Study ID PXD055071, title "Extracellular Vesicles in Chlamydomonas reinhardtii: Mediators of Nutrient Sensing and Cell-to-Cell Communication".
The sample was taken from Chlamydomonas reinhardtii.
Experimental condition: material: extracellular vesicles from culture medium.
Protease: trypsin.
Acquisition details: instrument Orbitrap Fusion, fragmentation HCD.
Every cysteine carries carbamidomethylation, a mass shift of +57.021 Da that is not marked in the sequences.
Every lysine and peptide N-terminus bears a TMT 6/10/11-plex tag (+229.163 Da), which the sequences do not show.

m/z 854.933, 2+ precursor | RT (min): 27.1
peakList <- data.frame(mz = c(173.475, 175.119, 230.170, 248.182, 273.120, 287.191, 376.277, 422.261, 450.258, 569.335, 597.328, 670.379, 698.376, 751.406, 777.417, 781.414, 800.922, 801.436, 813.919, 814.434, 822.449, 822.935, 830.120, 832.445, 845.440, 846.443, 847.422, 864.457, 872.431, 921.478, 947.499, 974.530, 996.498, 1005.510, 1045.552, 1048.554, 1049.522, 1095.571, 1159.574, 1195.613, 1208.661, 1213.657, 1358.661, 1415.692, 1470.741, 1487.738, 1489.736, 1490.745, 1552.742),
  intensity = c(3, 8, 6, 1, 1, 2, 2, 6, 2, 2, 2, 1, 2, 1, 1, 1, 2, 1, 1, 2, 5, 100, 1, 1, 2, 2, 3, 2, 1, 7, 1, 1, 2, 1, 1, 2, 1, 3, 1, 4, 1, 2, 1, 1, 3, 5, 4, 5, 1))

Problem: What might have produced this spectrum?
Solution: GYFTM[Oxidation]SQVLFDR (confident, 99%)

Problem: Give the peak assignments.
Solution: y1 at 175.119, intact tag at 230.170, y2-NH3 at 273.120, b1 at 287.191, a2 at 422.261, b2 at 450.258, a3 at 569.335, b3 at 597.328, a4 at 670.379, b4 at 698.376, y6 at 777.417, b5-CH4SO at 781.414, p-CH4SO^2 at 822.935, y7-H2O at 846.443, y7-NH3 at 847.422, y7 at 864.457, y8-CH4SO at 947.499, b7-CH4SO at 996.498, b8-CH4SO at 1095.571, b8 at 1159.574, y10-CH4SO at 1195.613, b9-CH4SO at 1208.661